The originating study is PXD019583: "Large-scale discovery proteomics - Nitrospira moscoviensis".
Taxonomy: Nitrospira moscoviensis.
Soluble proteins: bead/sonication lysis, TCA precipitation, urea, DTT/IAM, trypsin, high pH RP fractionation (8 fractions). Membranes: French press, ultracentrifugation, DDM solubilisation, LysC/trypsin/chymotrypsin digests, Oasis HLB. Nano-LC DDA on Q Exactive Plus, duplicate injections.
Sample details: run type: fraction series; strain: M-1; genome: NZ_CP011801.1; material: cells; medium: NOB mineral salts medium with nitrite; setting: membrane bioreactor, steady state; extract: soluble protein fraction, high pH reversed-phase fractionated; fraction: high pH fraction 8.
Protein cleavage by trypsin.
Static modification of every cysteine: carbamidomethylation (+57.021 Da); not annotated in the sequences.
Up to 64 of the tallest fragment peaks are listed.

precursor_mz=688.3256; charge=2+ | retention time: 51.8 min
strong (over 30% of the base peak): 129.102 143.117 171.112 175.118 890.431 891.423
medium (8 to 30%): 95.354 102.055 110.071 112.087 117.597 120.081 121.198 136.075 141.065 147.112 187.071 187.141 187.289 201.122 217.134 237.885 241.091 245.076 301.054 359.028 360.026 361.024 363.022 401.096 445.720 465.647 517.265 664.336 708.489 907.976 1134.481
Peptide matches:
* GIADEPEFEVNR: 0.90
PTMs: none | Molecular formula: C59H90N16O22 | Precursor mass error: -3.6 ppm | Intensity explained: 51% | Bonds covered: 5 of 11 | Species: Nitrospira moscoviensis
Labelled peaks: 102.055 [immonium E] | 112.087 [immonium R-NH3] | 120.081 [immonium F] | 143.117 [a2+] | 171.112 [b2+] | 175.118 [y1+] | 187.071 [internal AD] | 245.076 [internal DE] | 445.720 [y7++] | 517.265 [y4+] | 664.336 [y5+] | 890.431 [y7+]